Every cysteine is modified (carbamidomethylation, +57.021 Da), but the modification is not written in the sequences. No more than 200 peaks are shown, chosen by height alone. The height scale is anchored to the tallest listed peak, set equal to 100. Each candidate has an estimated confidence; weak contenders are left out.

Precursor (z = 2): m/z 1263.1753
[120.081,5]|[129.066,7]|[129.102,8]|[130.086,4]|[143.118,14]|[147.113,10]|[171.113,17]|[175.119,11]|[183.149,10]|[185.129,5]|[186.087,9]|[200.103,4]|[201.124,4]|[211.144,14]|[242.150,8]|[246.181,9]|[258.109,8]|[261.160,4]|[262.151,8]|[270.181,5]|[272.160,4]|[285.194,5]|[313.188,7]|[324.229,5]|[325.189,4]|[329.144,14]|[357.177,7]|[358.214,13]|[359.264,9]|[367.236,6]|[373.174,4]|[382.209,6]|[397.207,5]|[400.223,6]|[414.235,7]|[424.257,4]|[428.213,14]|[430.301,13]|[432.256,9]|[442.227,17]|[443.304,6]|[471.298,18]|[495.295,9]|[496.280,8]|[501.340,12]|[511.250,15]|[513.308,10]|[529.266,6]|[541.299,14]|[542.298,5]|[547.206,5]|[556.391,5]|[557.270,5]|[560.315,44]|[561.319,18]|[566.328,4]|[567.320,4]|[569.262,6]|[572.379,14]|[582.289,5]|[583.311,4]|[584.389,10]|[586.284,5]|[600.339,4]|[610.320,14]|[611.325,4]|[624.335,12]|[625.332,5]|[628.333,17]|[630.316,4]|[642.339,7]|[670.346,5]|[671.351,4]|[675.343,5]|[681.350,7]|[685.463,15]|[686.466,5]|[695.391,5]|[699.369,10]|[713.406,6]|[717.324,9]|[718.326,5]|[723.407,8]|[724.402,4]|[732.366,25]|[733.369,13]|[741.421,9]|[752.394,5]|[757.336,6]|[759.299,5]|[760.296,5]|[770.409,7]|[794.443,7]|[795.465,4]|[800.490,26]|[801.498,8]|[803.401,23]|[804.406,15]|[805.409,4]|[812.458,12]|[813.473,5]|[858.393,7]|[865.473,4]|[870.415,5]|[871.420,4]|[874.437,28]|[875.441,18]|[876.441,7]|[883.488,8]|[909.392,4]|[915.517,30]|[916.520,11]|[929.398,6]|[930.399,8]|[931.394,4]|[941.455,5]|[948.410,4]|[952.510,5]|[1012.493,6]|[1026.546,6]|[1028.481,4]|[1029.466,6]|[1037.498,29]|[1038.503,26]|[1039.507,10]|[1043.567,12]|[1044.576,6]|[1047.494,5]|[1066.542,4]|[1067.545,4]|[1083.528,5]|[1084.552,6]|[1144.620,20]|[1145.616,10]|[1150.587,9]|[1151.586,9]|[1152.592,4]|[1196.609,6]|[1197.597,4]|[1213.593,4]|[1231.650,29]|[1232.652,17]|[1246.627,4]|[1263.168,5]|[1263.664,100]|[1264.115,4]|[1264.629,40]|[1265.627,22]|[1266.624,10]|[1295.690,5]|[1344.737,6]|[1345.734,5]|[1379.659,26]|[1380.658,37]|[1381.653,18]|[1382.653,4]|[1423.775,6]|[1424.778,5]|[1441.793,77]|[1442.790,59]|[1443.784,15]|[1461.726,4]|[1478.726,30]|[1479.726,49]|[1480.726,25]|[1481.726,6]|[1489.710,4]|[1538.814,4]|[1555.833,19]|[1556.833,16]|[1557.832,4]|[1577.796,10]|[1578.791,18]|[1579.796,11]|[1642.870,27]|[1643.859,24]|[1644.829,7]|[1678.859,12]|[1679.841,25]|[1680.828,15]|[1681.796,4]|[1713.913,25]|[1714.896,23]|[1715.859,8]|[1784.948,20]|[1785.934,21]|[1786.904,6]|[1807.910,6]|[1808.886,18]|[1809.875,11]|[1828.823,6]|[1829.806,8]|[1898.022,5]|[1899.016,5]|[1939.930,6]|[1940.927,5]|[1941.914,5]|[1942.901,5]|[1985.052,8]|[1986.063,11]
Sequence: LAGAEVSLAASNPLSTQDDIAAALVK [near certain]
Formula: C109H185N29O39
Theoretical neutral mass: 2524.3384 Da
Mass error: -1.0 ppm
Share of listed intensity explained: 36%
Backbone bonds with an ion: 24 of 25
Measured neutral mass: 2524.336 Da
Order not fixed by the main ion series: L1-A2
Ion assignments: 129.10 (y1-H2O), 130.09 (y1-NH3), 147.11 (y1), 185.13 (b2), 200.10 (internal AGA), 242.15 (b3), 246.18 (y2), 258.11 (internal GAE), 272.16 (internal SLA), 285.19 (a4), 313.19 (b4), 325.19 (internal NPL), 329.14 (internal AGAE), 357.18 (internal GAEV), 359.26 (y3), 414.24 (a5), 430.30 (y4), 442.23 (b5), 501.34 (y5), 541.30 (b6), 542.30 (b6 isotope), 572.38 (y6), 600.34 (a7), 610.32 (b7-H2O), 611.33 (b7-H2O isotope), 628.33 (b7), 685.46 (y7), 686.47 (y7 isotope), 723.41 (b8-H2O), 741.42 (b8), 794.44 (b9-H2O), 800.49 (y8), 801.50 (y8 isotope), 812.46 (b9), 865.47 (b10-H2O), 883.49 (b10), 915.52 (y9), 916.52 (y9 isotope), 952.51 (b11-H2O), 1026.55 (y10-NH3), 1043.57 (y10), 1044.58 (y10 isotope), 1066.54 (b12-H2O), 1067.55 (b12-NH3), 1084.55 (b12), 1144.62 (y11), 1145.62 (y11 isotope), 1231.65 (y12), 1232.65 (y12 isotope), 1344.74 (y13), 1345.73 (y13 isotope), 1423.78 (y14-H2O), 1424.78 (y14-H2O isotope), 1441.79 (y14), 1442.79 (y14 isotope), 1443.78 (y14 2nd isotope), 1538.81 (y15-NH3), 1555.83 (y15), 1556.83 (y15 isotope), 1557.83 (y15 2nd isotope), 1642.87 (y16), 1713.91 (y17), 1784.95 (y18), 1898.02 (y19), 1899.02 (y19 isotope), 1985.05 (y20), 1986.06 (y20 isotope)

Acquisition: Sample conditions: organism: Metallosphaera javensis; material: whole cells; treatment: none (host monoculture). Proteins were subjected to digestion with trypsin. Instrument = Orbitrap Exploris 480; fragmentation = HCD.